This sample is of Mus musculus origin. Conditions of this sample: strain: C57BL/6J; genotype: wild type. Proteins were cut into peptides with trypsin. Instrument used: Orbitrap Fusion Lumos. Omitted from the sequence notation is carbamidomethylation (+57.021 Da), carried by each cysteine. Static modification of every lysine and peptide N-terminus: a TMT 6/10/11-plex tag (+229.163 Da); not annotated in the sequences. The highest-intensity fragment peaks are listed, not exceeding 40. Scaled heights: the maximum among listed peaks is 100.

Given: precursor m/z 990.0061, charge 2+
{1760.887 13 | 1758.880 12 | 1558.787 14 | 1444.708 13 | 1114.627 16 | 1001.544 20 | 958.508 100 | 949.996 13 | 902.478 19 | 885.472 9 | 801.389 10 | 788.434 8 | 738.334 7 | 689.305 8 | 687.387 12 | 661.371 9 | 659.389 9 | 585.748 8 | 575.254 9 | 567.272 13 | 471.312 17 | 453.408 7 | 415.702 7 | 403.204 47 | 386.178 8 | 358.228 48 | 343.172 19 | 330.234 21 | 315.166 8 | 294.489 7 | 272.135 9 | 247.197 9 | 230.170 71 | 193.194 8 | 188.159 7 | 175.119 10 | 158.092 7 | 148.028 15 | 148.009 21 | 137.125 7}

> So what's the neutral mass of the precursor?
1977.998 Da = 2 × (m/z − 1.00728).

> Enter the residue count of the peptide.
Residues: 15.

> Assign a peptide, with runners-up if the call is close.
QISETNVILSM(ox)DNNR
Confidence: 0.99

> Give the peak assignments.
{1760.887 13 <?> | 1758.880 12 <?> | 1558.787 14 <b12-H2O> | 1444.708 13 <y13-CH4SO> | 1114.627 16 <b8> | 1001.544 20 <b7> | 958.508 100 <?> | 949.996 13 <?> | 902.478 19 <b6> | 885.472 9 <?> | 801.389 10 <y7-CH4SO> | 788.434 8 <b5> | 738.334 7 <?> | 689.305 8 <?> | 687.387 12 <b4> | 661.371 9 <?> | 659.389 9 <a4> | 585.748 8 <?> | 575.254 9 <?> | 567.272 13 <?> | 471.312 17 <b2> | 453.408 7 <?> | 415.702 7 <?> | 403.204 47 <y3> | 386.178 8 <y3-NH3> | 358.228 48 <b1> | 343.172 19 <?> | 330.234 21 <a1> | 315.166 8 <int. TNV> | 294.489 7 <?> | 272.135 9 <y2-NH3> | 247.197 9 <?> | 230.170 71 <whole tag> | 193.194 8 <?> | 188.159 7 <?> | 175.119 10 <y1> | 158.092 7 <y1-NH3> | 148.028 15 <?> | 148.009 21 <?> | 137.125 7 <?>}

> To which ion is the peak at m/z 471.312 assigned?
For m/z 471.312, the assignment is b2: the first 2 residues (QI), charge 1+.

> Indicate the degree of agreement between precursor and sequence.
Taking 990.0069 as the calculated m/z, the error equals -0.8 ppm.

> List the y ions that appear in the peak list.
y1 and y3.